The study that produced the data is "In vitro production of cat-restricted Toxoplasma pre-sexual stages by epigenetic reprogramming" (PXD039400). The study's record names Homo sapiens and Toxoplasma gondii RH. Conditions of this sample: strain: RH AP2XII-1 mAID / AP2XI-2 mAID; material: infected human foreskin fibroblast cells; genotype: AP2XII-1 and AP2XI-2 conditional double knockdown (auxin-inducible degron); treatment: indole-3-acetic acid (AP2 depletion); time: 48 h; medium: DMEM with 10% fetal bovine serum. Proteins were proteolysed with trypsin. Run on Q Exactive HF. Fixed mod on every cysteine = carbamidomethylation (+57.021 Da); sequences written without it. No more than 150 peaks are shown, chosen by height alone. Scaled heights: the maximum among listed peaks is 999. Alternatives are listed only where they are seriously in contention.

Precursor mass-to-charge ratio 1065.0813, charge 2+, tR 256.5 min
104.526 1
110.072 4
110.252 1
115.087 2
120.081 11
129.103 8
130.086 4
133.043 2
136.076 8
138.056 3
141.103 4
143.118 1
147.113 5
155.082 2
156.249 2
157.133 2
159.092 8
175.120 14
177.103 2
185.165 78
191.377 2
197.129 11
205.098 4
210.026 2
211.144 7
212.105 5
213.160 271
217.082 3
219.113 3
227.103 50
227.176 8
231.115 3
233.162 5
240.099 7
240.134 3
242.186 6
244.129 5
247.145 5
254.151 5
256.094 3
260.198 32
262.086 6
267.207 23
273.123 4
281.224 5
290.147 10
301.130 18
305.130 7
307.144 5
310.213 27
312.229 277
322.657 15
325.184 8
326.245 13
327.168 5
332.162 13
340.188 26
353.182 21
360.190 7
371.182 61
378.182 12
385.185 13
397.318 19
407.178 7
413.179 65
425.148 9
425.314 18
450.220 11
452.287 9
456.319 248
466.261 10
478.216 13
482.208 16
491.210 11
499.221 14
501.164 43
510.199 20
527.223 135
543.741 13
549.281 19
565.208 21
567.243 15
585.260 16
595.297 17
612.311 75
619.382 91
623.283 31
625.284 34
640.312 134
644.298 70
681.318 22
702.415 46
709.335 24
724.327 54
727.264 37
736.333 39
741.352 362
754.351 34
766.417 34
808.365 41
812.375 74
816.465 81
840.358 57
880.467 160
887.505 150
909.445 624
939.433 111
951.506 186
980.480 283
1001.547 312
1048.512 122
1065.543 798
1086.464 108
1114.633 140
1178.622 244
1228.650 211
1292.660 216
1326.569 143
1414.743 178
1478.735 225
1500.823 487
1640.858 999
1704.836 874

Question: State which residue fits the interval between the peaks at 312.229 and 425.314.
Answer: With a residue mass of 113.084, leucine or isoleucine (L/I) matches the gap of 113.085.

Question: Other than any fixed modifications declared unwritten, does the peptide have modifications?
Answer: Yes, this peptide carries oxidation on M13.

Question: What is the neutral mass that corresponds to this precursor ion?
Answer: In daltons, 2128.148, from (m/z − 1.00728) × 2.

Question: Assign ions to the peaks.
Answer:
y1 147.113
y2 260.198
y4 456.319
y5 619.382
y6 766.417
y7 880.467
y8 951.506
y10 1178.622
y11 1292.660
y12 1478.735
y14 1704.836
b2 213.160
b3 312.229
b4 425.314
y1-H2O 129.103
y1-NH3 130.086
y2-H2O 242.186
y6-CH4SO 702.415
y7-CH4SO 816.465
y8-CH4SO 887.505
y9-CH4SO 1001.547
y9-NH3 1048.512
y10-CH4SO 1114.633
y12-CH4SO 1414.743
a2 185.165
a4 397.318
int VLP 310.213
int LPE 340.188
int YPV 360.190
int NM[Oxidation]Y 425.148
int PEWN 527.223
int PEWNI 640.312
int PEWNIN 754.351
Imm-Y 136.076
Imm-W 159.092

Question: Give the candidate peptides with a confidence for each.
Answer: LVVLPEWNINANM[Oxidation]YPVLK - secure

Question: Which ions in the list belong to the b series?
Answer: b2, b3 and b4.

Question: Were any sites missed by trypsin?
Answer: No site was missed.